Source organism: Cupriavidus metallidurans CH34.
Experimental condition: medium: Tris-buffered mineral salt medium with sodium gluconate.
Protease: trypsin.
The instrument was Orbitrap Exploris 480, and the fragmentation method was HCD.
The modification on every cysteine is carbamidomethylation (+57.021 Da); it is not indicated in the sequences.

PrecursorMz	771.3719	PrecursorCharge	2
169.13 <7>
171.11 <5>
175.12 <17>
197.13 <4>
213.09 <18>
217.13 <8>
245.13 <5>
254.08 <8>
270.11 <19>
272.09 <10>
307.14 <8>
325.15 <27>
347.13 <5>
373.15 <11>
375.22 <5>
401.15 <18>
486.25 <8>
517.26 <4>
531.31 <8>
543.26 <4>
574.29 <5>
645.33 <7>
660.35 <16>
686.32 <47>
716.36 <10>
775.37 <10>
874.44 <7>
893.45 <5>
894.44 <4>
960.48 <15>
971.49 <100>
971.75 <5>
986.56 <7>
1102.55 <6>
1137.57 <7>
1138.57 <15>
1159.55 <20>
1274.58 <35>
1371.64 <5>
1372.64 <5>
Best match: GLPN[Deamidated]GMPVDEWGIR
Probability: 99%
Could also be: none found
Theoretical neutral mass: 1540.7344 Da; Precursor error: -3.3 ppm; Bond coverage: 10 of 13; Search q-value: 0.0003; Protein's organism: Cupriavidus metallidurans; Neutral mass: 1540.729 Da
Fragment matches:
169.13  int PV-CO
171.11  b2
175.12  y1
197.13  int PV
213.09  int PN[Deamidated]
270.11  int PN[Deamidated]G
373.15  int EWG
401.15  int PN[Deamidated]GM
486.25  y8^2
531.31  y4
543.26  y9-NH3^2
660.35  y5
686.32  y12^2
775.37  y6
874.44  y7
971.49  y8
1102.55  y9
1159.55  y10
1274.58  y11
1371.64  y12
1372.64  y12 M+1